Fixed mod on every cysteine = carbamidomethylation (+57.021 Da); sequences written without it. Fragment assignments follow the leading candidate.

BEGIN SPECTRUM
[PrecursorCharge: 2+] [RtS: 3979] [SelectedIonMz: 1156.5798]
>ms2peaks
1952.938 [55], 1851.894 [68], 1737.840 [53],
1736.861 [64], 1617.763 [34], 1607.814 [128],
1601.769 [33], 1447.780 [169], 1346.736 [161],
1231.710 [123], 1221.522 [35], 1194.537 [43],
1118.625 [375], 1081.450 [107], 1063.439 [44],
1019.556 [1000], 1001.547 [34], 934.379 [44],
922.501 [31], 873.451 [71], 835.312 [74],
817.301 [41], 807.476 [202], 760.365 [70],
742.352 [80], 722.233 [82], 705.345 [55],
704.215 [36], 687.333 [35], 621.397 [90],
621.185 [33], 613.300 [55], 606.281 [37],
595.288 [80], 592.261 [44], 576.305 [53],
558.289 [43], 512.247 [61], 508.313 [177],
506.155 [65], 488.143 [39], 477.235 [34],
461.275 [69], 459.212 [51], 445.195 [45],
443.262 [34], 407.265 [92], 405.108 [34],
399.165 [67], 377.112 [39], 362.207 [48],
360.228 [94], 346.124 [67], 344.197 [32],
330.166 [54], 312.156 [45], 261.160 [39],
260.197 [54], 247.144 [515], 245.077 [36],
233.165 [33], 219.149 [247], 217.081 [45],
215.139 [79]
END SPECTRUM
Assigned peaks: y2 +LK = 260.197, y3 +F = 407.265, y4 +T = 508.313, y5 +L = 621.397, y6 +W = 807.476, y7 +D = 922.501, y8 +P = 1019.556, y9 +V = 1118.625, y10 +I = 1231.710, y11 +D = 1346.736, y12 +T = 1447.780, y13 +C = 1607.814, y14 +E = 1736.861, y15 +D = 1851.894, y16 +T = 1952.938, b2 +VF = 247.144, b3 +I = 360.228, b4 +T = 461.275, b5 +D = 576.305, b6 +E = 705.345, b9 +CTD = 1081.450, b10 +I = 1194.537, y8-H2O = 1001.547, b4-H2O = 443.262, b5-H2O = 558.289, b6-H2O = 687.333, b9-H2O = 1063.439, a2 = 219.149, IT internal = 215.139, TD internal = 217.081, FI-CO internal = 233.165, DE internal = 245.077, FI internal = 261.160, VPD internal = 312.156, ITD internal = 330.166, FIT-H2O internal = 344.197, TDE internal = 346.124, FIT internal = 362.207, CTD internal = 377.112, PDW internal = 399.165, DEC internal = 405.108, ITDE internal = 459.212, FITD internal = 477.235, TDEC internal = 506.155, PDWL internal = 512.247, PDWLT internal = 613.300, PDWLTF internal = 760.365
Rank 1: VFITDECTDIVPDWLTFLK
How sure: 0.99
Precursor error: +0.2 ppm
Bonds covered: 16 of 18
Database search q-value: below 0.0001
Neutral mass: 2311.145 Da
Order taken from the database: V1-F2, L18-K19

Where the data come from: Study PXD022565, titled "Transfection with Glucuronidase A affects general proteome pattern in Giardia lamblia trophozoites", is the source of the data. Biological source: Giardia duodenalis assemblage B. Conditions of this sample: strain: WBC6; material: trophozoites; genotype: wild type (untransfected); medium: modified TYI-S-33. Proteolysis: trypsin. Fragmentation by HCD; spectra measured on Q Exactive HF.